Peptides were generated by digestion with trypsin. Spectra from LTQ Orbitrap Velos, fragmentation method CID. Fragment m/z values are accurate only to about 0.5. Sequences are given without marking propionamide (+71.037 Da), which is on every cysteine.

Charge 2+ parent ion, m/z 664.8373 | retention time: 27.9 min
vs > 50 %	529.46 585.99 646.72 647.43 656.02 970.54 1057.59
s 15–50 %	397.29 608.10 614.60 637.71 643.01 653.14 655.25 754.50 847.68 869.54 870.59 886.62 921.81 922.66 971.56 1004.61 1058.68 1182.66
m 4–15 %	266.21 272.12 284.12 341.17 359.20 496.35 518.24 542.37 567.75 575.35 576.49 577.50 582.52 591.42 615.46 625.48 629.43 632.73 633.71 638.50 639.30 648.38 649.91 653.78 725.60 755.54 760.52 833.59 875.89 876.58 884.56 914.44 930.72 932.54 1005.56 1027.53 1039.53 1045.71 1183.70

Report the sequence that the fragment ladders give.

From precursor m/z 664.8373 and charge 2+, the neutral mass comes to 1327.660 Da.

y-ion series, C-terminus onward, starting at 19.018 (water plus a proton):
y2 284.12: +265.10 = tentatively H + K/Q, order unknown
y3 397.29: +113.17 = L/I
y4 496.35: +99.06 = V
y5 625.48: +129.13 = E
y6 754.50: +129.02 = E
y7 869.54: +115.04 = D
y8 970.54: +101.00 = T
y9 1057.59: +87.05 = S
MH+ - last y ion: 271.08 = tentatively C(+71.04) + P, or D + R, order unknown

In the b series, reading runs from the N-terminus and begins at a proton (1.007):
b ion 272.12: +271.11 = tentatively C(+71.04) + P, or D + R, order unknown
b ion 359.20: +87.08 = S
b ion 575.35: +216.15 = tentatively D + T, or E + S, order unknown
b ion 932.54: +357.19 = a gap of unknown composition
b ion 1045.71: +113.17 = L/I
b ion 1182.66: +136.95 = H
Last b ion to MH+ minus water: 128.00 = K/Q

Reading, N- to C-terminus: [gap 271.11]STDEEVLH(K/Q) (unresolved stretches are given as masses). L is written for L/I.

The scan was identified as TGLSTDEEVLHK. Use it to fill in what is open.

Gap 271.11 -> TGL (271.153)
Whole peptide: calculated 1327.662 Da, measured 1327.660.

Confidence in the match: secure
Fragment matches:
y2	284.12
y3	397.29
y4	496.35
y5	625.48
y6	754.50
y7	869.54
y8	970.54
y9	1057.59
y9^2	529.46
y10^2	585.99
y11^2	614.60
b3	272.12
b4	359.20
b6	575.35
b9	932.54
b10	1045.71
b11	1182.66
y2-18	266.21
y9-18	1039.53
b4-18	341.17
b9-18	914.44
b10-18	1027.53
p-18^2	656.02
y6 isotope	755.54
y7 isotope	870.59
y8 isotope	971.56
y9 isotope	1058.68
b11 isotope	1183.70